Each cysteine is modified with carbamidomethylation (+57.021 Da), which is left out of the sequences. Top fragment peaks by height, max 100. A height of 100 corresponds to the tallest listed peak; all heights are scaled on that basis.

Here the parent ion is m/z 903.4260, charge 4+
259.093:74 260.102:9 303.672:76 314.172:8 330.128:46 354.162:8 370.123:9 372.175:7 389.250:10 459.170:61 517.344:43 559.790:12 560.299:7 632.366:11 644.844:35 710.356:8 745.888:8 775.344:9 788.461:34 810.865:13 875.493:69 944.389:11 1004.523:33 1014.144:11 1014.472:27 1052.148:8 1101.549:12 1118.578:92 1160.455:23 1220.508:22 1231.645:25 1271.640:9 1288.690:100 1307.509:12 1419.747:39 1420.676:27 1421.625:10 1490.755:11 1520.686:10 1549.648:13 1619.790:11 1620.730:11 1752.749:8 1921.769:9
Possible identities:
1. AEEEISELDDEDRAEFLEAMGLNESGVDKLTR [90%]
Molecular formula: C150H240N40O61S | Mass error: +3.3 ppm | Share of listed intensity explained: 70% | Backbone bonds with an ion: 14 of 31 | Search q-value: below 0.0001 | From protein: Ribosome-binding ATPase YchF (ychF, A0AAX1K1Y5) | Species: Streptococcus mutans | Precursor neutral mass: 3609.675 Da | Residues whose order the peaks leave open: A1-E3, I5-L17, G26-V27, L30-R32
Ion assignments:
389.250 → y3
517.344 → y4
632.366 → y5
788.461 → y7
875.493 → y8
1004.523 → y9
1118.578 → y10
559.790 → y10^2+
1231.645 → y11
1288.690 → y12
644.844 → y12^2+
1419.747 → y13
710.356 → y13^2+
1490.755 → y14
745.888 → y14^2+
1619.790 → y15
330.128 → b3
459.170 → b4
1101.549 → y10-NH3
1271.640 → y12-NH3
259.093 → EE internal
314.172 → LEA internal
354.162 → EEI-H2O internal
372.175 → EEI internal

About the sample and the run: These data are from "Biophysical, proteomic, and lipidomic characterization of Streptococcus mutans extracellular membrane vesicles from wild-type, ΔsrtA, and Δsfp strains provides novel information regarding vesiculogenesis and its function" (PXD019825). The sample comes from Streptococcus mutans serotype C. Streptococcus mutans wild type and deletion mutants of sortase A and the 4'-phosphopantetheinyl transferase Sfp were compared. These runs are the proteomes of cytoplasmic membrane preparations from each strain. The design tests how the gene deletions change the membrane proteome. Sample conditions: material: cytoplasmic membrane; medium: Terleckyj defined medium; genotype: wild type. Cleaved with trypsin. Spectra were acquired on Q Exactive HF.